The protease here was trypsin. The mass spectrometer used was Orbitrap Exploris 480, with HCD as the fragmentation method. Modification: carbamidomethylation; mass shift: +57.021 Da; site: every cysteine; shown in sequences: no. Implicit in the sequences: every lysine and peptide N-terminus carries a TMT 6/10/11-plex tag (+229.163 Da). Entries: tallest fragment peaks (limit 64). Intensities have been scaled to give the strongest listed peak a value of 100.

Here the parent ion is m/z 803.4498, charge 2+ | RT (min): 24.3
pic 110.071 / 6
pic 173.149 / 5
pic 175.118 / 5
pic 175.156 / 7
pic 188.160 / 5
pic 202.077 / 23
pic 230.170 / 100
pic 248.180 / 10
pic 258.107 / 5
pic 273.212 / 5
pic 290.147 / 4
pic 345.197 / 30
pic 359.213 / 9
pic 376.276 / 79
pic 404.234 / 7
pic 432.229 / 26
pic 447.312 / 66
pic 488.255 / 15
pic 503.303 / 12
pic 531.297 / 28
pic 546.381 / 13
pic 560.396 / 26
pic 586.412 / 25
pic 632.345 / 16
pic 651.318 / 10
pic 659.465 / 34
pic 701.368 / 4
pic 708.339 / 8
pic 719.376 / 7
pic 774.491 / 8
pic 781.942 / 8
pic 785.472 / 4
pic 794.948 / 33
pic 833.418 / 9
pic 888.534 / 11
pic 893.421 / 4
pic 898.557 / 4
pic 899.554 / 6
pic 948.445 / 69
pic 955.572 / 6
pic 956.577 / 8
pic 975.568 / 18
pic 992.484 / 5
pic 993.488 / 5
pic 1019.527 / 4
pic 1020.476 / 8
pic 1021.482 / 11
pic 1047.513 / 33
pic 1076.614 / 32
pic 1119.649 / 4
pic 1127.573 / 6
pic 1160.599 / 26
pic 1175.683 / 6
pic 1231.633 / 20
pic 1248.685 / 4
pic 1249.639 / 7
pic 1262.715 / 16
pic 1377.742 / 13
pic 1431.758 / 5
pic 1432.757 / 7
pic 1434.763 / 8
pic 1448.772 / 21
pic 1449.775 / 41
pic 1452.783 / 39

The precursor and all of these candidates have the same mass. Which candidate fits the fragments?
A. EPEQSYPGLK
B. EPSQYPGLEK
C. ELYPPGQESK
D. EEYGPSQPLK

D, which is EEYGPSQPLK.

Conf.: high
Labelled peaks:
m/z 376.276: y1
m/z 586.412: y3
m/z 898.557: y6
m/z 955.572: y7
m/z 359.213: b1
m/z 488.255: b2
m/z 651.318: b3
m/z 708.339: b4
m/z 1020.476: b7
m/z 992.484: a7
m/z 230.170: tag ion
m/z 993.488: a7 M+1